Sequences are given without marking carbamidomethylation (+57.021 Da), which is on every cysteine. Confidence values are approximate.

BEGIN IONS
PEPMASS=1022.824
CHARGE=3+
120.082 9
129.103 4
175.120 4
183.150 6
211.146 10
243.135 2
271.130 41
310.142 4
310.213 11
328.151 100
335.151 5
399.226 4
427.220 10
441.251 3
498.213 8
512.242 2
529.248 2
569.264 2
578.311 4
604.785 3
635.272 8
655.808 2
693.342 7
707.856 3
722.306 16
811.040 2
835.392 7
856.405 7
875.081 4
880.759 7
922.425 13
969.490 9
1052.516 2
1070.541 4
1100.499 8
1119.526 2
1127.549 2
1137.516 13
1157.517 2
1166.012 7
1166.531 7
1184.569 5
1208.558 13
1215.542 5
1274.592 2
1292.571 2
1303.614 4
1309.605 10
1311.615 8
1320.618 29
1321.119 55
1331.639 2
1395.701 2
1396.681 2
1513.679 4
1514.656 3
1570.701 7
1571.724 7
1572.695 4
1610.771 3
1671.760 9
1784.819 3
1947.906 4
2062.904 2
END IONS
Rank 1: [Formyl]-ELGVPIVMHDYLTGGFTANTSLSHYCR
Match probability: 90%
Lower-ranked matches: none
Modifications: formylation on the N-terminus; Molecular formula: C135H204N36O42S2; Intensity explained: 85%; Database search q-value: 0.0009; Source protein: Ribulose bisphosphate carboxylase large chain (rbcL, O03042); Position in protein: 259-285; Species: Arabidopsis thaliana; Neutral mass: 3065.450 Da
Ion assignments:
mz,ion
120.08,immonium F
175.12,y1
183.15,int. PI-CO
211.15,int. PI
243.14,a2
271.13,b2
310.14,b3-H2O
310.21,int. VPI
328.15,b3
335.15,y2
399.23,a4
427.22,b4
441.25,int. PIVM
498.21,y3
512.24,y8(2+)
569.26,y9(2+)
578.31,int. PIVMH
604.79,y10(2+)
635.27,y4
693.34,int. PIVMHD
722.31,y5
835.39,y6
922.43,y7
1100.50,y19(2+)
1137.52,y9
1157.52,y20-NH3(2+)
1166.01,y20(2+)
1208.56,y10
1215.54,y21(2+)
1292.57,y11-NH3
1309.61,y11
1311.62,y23-H2O(2+)
1320.62,y23(2+)
1321.12,y23(2+)+i
1395.70,b12
1513.68,y13
1570.70,y14
1610.77,b15
1671.76,y15
1784.82,y16
1947.91,y17
2062.90,y18

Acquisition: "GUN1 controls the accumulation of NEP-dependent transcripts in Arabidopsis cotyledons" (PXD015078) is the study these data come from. The sample was prepared from Arabidopsis thaliana. The proteins underwent trypsin digestion. Mass spectrometer: Q Exactive.